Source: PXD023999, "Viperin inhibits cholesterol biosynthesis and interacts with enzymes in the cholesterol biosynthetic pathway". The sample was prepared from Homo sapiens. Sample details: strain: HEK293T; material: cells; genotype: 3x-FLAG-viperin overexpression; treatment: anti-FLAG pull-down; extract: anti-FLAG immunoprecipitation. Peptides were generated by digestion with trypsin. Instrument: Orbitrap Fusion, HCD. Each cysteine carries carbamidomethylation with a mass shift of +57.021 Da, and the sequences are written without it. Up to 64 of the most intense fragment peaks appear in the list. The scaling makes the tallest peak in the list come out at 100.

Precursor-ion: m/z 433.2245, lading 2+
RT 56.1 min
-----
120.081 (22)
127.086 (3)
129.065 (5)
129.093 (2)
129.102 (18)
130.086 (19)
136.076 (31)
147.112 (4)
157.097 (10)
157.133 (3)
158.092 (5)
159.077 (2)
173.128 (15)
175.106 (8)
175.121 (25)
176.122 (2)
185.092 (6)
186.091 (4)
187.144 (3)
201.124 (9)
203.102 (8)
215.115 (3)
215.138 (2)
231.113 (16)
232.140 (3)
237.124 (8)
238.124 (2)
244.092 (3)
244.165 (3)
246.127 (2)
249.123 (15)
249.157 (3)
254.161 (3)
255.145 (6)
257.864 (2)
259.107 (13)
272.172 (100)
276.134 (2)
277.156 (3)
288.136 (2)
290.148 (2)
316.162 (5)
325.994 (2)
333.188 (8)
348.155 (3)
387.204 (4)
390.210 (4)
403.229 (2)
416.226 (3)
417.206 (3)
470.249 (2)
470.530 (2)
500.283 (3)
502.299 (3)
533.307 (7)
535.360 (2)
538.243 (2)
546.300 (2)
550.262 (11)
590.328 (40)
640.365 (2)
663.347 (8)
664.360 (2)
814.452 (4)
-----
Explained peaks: 175.121: y1; 272.172: y2; 387.204: y3; 500.283: y4; 663.347: y5; 203.102: b2; 158.092: y1-17; 254.161: y2-18; 255.145: y2-17; 185.092: b2-18; 348.155: b3-18; 175.106: a2; 277.156: int YL; 136.076: imm. Y
Top candidate: TTYLDPR
Posterior probability: 0.90
Other possibilities: TTYIDPR, 0.10
I/L variants: identical fragment masses.
Modifications: none; Molecular formula: C38H60N10O13; Error: +0.4 ppm; Bond coverage: 5 of 6; Neutral mass: 864.434 Da; Stretches of unproven order: none